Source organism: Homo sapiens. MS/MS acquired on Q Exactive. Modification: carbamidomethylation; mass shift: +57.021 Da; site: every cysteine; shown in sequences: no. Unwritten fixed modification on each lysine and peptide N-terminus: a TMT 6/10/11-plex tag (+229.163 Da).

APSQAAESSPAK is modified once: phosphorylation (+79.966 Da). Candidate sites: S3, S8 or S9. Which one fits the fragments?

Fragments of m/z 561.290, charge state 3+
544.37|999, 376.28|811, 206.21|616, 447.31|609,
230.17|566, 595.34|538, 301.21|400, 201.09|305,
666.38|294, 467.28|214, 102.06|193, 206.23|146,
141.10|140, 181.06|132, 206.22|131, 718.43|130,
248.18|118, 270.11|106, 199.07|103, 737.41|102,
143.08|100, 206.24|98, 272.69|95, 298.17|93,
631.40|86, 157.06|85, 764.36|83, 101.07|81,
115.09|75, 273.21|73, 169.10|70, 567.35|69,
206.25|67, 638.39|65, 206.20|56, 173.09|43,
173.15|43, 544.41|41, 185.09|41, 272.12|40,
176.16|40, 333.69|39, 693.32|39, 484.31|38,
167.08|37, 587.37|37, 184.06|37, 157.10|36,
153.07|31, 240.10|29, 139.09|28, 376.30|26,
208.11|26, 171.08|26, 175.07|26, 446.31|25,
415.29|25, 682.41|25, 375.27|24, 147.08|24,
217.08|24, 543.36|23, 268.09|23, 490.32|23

Putting the modification on S3 matches b4 at 693.32, y5 at 718.43 and b5 at 764.36; putting it on S8 does not. Ion evidence (y4 at 631.40, y5 at 718.43 and b5 at 764.36) fits S3, not S9. S3 carries the modification: APS(+79.97)QAAESSPAK.

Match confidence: 99%
Fragment ions: 376.28 = y1 | 447.31 = y2 | 544.37 = y3 | 272.69 = y3²⁺ | 631.40 = y4 | 718.43 = y5 | 301.21 = b1 | 693.32 = b4 | 764.36 = b5 | 467.28 = b3-H3PO4 | 595.34 = b4-H3PO4 | 666.38 = b5-H3PO4 | 737.41 = b6-H3PO4 | 273.21 = a1 | 115.09 = AA-CO internal | 141.10 = PA-CO internal | 143.08 = AA internal | 147.08 = SS-CO internal | 157.06 = SS-H2O internal | 157.10 = SP-CO internal | 167.08 = SP-H2O internal | 169.10 = PA internal | 173.09 = AE-CO internal | 175.07 = SS internal | 185.09 = SP internal | 199.07 = ES-H2O internal | 201.09 = AE internal | 217.08 = ES internal | 272.12 = AAE internal | 101.07 = imm(Q) | 102.06 = imm(E) | 230.17 = cleaved tag